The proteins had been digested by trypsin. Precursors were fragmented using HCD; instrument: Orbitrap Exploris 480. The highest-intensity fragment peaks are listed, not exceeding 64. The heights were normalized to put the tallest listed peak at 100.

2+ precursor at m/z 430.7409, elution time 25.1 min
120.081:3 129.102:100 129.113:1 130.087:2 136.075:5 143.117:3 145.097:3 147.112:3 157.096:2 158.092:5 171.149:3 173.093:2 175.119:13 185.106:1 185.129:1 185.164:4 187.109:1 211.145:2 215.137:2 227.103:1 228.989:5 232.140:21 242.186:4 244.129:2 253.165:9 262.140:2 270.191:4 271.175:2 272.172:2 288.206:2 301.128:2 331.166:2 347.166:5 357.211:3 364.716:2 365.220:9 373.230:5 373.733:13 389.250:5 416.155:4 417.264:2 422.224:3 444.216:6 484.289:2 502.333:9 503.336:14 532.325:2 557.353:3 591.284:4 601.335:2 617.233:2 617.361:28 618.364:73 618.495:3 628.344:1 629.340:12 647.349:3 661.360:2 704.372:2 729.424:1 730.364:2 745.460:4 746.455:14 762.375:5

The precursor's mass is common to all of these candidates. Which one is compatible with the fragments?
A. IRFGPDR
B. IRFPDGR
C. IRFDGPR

B, namely IRFPDGR.

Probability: 0.95
Assigned peaks:
120.081  Imm-F
129.113  Imm-R
158.092  y1-NH3
175.119  y1
232.140  y2
253.165  b2-NH3
270.191  b2
347.166  y3
417.264  b3
422.224  prec-NH3^2+
444.216  y4
591.284  y5
629.340  b5
730.364  y6-NH3